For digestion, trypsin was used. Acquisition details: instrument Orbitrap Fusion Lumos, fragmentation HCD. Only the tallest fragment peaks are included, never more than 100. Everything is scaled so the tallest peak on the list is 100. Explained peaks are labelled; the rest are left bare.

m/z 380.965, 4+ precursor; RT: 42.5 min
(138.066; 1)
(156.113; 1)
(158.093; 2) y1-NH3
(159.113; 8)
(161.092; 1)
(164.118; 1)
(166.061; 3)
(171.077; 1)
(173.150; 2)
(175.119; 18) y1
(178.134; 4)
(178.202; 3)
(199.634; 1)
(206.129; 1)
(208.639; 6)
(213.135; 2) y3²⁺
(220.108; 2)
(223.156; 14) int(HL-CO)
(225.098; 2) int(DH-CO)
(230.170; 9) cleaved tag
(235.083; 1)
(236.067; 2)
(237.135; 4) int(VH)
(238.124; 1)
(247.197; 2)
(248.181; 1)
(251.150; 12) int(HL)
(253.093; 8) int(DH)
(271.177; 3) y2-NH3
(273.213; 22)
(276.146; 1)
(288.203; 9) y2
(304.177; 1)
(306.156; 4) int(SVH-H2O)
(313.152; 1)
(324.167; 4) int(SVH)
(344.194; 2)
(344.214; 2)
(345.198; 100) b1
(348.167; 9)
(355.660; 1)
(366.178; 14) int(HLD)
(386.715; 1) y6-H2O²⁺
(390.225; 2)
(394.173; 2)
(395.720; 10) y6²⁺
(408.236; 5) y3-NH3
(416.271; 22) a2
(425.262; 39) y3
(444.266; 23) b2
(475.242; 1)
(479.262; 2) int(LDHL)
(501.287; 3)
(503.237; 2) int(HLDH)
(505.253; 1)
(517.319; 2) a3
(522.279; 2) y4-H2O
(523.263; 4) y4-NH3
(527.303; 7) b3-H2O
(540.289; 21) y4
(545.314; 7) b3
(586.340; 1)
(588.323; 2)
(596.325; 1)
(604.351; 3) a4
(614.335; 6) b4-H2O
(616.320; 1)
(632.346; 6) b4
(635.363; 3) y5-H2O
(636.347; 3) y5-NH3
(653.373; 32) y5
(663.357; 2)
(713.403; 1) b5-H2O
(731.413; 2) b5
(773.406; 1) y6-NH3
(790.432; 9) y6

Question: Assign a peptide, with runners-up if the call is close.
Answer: (+229.16)-DVTSVHLDHLR (confidence 0.99)

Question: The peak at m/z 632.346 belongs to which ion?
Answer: m/z: 632.346 | Ion: b4 | Description: the first 4 residues (DVTS), charge 1+